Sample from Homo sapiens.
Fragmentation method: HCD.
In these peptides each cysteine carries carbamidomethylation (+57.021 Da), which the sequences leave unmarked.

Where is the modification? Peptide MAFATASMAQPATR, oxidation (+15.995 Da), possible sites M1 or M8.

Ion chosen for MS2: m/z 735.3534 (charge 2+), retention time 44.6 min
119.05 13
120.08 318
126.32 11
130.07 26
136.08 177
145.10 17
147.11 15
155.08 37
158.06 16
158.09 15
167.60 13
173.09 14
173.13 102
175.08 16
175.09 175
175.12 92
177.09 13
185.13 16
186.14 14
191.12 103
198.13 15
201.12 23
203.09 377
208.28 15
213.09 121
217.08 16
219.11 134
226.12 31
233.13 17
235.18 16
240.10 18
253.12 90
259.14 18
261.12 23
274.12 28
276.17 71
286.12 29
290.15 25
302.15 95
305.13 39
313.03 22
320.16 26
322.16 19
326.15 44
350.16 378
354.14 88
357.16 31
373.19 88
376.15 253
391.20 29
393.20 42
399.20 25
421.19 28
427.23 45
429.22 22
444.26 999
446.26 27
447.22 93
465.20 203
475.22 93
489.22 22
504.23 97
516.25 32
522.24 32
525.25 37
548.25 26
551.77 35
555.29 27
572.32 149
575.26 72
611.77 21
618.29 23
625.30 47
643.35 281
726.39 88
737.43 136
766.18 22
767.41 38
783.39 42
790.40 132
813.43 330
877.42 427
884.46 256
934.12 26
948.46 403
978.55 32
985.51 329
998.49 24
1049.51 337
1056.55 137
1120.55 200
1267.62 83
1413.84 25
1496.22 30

So it is M8: MAFATASM(ox)AQPATR. Looking at b3+ at 350.16, y8+ at 877.42 and y9+ at 948.46, the match is with M8, not with M1.

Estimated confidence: very strong
Matched peaks: 120.08 [F immonium] | 145.10 [internal-AT-CO] | 155.08 [internal-AT-H2O] | 158.09 [y1-NH3+] | 173.09 [internal-AT] | 175.09 [a2+] | 175.12 [y1+] | 191.12 [internal-AF-CO] | 198.13 [internal-QP-CO] | 203.09 [b2+] | 219.11 [internal-AF] | 226.12 [internal-QP] | 259.14 [y2-NH3+] | 276.17 [y2+] | 290.15 [internal-AFA] | 302.15 [internal-FAT-H2O] | 320.16 [internal-FAT] | 322.16 [a3+] | 350.16 [b3+] | 391.20 [internal-AFAT] | 393.20 [a4+] | 421.19 [b4+] | 427.23 [y4-NH3+] | 444.26 [y4+] | 504.23 [b5-H2O+] | 516.25 [y10-H2O++] | 522.24 [b5+] | 551.77 [y11-H2O++] | 555.29 [y5-NH3+] | 572.32 [y5+] | 575.26 [b6-H2O+] | 625.30 [y12-H2O++] | 643.35 [y6+] | 726.39 [y7-CH4SO+] | 813.43 [y8-CH4SO+] | 877.42 [y8+] | 884.46 [y9-CH4SO+] | 948.46 [y9+] | 985.51 [y10-CH4SO+] | 1049.51 [y10+] | 1056.55 [y11-CH4SO+] | 1120.55 [y11+] | 1267.62 [y12+]